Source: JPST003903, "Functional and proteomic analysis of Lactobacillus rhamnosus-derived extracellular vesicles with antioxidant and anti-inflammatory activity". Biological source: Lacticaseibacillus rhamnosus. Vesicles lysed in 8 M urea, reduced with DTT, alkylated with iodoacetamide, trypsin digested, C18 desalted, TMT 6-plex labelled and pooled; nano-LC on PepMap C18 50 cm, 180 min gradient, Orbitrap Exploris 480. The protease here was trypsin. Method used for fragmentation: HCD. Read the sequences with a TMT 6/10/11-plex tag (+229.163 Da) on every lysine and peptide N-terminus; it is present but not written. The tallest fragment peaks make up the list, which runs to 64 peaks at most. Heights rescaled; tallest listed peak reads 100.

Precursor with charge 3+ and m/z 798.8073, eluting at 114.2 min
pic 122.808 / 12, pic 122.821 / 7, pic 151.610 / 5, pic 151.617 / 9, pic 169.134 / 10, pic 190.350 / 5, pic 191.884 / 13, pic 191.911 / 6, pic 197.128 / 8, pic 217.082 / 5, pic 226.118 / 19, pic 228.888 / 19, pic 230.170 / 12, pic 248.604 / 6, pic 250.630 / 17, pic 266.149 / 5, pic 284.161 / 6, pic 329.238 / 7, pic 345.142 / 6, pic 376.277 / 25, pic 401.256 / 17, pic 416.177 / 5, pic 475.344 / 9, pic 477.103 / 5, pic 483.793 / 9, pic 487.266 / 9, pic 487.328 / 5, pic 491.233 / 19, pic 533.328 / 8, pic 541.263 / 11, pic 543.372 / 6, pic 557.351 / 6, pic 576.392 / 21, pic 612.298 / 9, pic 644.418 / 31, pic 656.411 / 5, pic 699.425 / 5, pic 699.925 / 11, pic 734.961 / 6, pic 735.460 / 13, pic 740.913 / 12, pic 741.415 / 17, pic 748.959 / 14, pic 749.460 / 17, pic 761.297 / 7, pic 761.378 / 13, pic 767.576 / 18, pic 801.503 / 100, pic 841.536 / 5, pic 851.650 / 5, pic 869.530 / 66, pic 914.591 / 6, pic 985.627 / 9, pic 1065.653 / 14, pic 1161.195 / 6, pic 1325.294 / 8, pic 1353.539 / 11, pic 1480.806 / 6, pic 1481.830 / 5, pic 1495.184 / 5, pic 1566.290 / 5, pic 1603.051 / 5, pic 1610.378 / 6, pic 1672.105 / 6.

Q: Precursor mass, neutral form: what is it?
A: From (m/z − 1.00728) × 3 we get 2393.400 Da.

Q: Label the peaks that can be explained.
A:
- 169.134: internal-PV-CO
- 197.128: internal-PV
- 217.082: internal-SE
- 226.118: internal-PQ
- 230.170: intact tag
- 266.149: internal-PVS-H2O
- 284.161: internal-PVS
- 329.238: b1+
- 345.142: internal-SEQ
- 376.277: y1+
- 401.256: y5++
- 416.177: internal-SEQA
- 475.344: y2+
- 541.263: internal-PVSEQ
- 543.372: b3+
- 557.351: y8++
- 576.392: y3+
- 612.298: internal-PVSEQA
- 644.418: b4+
- 801.503: y5+
- 841.536: a6+
- 869.530: b6+
- 914.591: y6+
- 985.627: y7+
- 1065.653: b8+

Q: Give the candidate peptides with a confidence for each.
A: VLTTPQPVSEQALPQTVK
Assignment confidence: 99%

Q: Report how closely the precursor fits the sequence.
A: Referenced to the computed m/z of 798.8051, the error is +2.7 ppm.